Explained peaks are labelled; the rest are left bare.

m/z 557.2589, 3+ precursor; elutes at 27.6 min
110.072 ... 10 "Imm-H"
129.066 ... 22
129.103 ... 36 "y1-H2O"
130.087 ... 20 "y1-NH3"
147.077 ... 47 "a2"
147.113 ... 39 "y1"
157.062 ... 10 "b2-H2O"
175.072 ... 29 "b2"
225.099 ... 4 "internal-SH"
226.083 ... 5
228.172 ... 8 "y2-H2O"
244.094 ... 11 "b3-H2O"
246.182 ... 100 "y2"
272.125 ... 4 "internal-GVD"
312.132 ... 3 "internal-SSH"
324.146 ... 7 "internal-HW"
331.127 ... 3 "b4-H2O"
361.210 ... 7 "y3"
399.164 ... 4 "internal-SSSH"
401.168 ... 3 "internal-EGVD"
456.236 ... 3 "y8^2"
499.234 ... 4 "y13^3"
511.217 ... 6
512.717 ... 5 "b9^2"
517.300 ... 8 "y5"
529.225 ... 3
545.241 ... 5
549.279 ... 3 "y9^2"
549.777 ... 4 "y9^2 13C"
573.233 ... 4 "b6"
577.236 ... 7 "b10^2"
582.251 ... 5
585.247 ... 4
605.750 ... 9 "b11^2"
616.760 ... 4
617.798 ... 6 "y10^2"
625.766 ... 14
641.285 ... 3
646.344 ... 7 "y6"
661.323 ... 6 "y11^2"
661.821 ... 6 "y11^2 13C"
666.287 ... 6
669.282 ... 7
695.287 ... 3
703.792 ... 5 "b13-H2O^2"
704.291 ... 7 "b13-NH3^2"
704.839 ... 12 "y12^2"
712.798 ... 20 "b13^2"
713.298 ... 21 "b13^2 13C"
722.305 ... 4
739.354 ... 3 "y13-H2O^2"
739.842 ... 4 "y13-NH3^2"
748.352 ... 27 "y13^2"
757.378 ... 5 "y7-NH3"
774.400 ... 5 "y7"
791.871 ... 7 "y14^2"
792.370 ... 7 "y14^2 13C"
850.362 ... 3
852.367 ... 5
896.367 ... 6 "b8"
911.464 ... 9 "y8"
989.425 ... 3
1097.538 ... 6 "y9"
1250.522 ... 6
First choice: SSSSSHWHQEGVDVK (confident, 99%)
Mods: none; Formula: C70H104N22O26; Error: +3.4 ppm; Cleavages seen: 14 of 14; Source protein: Endoplasmic reticulum aminopeptidase 1 (ERAP1, Q9NZ08); Measured neutral mass: 1668.755 Da; Order not fixed by the main ion series: none

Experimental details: Sample from Homo sapiens. Frag. method: HCD.